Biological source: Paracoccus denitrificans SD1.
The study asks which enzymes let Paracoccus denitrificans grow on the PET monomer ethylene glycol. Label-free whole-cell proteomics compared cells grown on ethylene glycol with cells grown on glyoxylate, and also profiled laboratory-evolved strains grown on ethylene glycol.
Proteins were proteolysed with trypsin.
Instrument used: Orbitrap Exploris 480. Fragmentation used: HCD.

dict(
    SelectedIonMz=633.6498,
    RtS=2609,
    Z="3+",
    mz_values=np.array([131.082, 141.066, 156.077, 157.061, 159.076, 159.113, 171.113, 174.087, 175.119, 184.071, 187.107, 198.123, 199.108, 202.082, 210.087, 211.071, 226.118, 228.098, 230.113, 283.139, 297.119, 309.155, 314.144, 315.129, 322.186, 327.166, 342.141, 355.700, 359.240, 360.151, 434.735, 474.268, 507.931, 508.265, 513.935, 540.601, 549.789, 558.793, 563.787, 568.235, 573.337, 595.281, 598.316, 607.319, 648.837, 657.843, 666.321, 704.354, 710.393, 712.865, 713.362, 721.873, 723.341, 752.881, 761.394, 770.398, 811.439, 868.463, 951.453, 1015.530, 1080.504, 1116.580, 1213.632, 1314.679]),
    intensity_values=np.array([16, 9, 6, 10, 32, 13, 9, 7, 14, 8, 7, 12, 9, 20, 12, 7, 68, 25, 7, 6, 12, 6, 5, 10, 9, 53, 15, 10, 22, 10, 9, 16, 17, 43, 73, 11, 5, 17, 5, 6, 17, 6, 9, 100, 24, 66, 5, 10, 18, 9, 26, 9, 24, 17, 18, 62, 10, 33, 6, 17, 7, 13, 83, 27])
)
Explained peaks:
y1 +R: 175.12
y3 +LA: 359.24
y4 +D: 474.27
y5 +V: 573.34
y6 +H: 710.39
y6(2+): 355.70
y7 +T: 811.44
y8 +G: 868.46
y8(2+): 434.74
y9 +F: 1015.53
y9(2+): 508.27
y10 +T: 1116.58
y10(2+): 558.79
y11 +P: 1213.63
y11(2+): 607.32
y12 +T: 1314.68
y12(2+): 657.84
y13(2+) +Q: 721.87
y14(2+) +P: 770.40
b2 +AS: 159.08
b4 +SN: 360.15
y10-H2O(2+): 549.79
y11-H2O(2+): 598.32
y12-H2O(2+): 648.84
y13-H2O(2+): 712.87
y13-NH3(2+): 713.36
y14-H2O(2+): 761.39
b2-H2O: 141.07
b3-H2O: 228.10
b4-H2O: 342.14
b6-NH3: 568.24
a2: 131.08
int(TP-CO): 171.11
int(SN-CO): 174.09
int(SN-H2O): 184.07
int(PQ-CO): 198.12
int(TP): 199.11
int(SN): 202.08
int(PQ): 226.12
int(QT): 230.11
int(PQT-H2O): 309.16
int(PQT): 327.17
Ranking:
* ASSNPQTPTFGTHVDLAR (prob. 99%)
Modified residues: none
Error: -0.4 ppm
Explained intensity: 78%
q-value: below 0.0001
Protein match: Transcriptional regulator, GntR family (Pden_4995, A1BC11)
Residues whose order the peaks leave open: A1-S2, S3-N4, L16-A17